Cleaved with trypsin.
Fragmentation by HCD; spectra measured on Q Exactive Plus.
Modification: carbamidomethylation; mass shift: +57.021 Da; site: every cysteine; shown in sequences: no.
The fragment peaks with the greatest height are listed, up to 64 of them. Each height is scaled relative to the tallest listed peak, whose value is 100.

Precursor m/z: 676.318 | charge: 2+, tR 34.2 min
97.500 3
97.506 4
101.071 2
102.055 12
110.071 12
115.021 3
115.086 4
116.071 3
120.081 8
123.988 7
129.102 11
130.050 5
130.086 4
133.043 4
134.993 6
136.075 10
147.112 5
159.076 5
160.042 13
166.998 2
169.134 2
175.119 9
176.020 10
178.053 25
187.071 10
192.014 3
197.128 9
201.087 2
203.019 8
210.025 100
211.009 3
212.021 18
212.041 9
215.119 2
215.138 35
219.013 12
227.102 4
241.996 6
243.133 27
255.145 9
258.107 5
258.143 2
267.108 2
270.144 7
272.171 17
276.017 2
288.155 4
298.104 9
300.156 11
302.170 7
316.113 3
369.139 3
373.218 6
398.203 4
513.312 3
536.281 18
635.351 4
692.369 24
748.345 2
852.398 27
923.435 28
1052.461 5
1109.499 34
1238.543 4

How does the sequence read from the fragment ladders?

The neutral mass is 1350.621 Da for the 2+ precursor at m/z 676.318.

y ladder (C-terminus first), start = water + proton (19.018):
y1 175.119: +156.101 = R
y2 272.171: +97.052 = P
y3 373.218: +101.047 = T
y4 536.281: +163.063 = Y
y5 635.351: +99.070 = V
y6 692.369: +57.018 = G
y7 852.398: +160.029 = C(+57.02)
y8 923.435: +71.037 = A
y(n) 1109.499: +186.064 = possibly W, or A + D, or E + G (order not shown)
y(n) 1238.543: +129.044 = E
Subtracting the last y ion from MH+: 113.09 = L/I

Take a proton (1.007) as the start and read the b series from the N-terminus:
b2 243.133: +242.126 = possibly E + L/I, or K + N (order not shown)
b3 300.156: +57.023 = G

The complement of y 923.435 lies 129.05 from b 300.156: E

We match the spectrum to LEGEACGVYTPR, calculated mass 1350.624 Da. The ladders do not distinguish L from I.

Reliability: 0.99
Annotation:
102.06 → imm E
133.04 → imm C(cam)
136.08 → imm Y
175.12 → y1
215.14 → a2
243.13 → b2
255.15 → y2-NH3
258.11 → GEA internal
272.17 → y2
298.10 → EGE-H2O internal
300.16 → b3
316.11 → EGE internal
373.22 → y3
536.28 → y4
635.35 → y5
692.37 → y6
852.40 → y7
923.44 → y8
1109.50 → y10
1238.54 → y11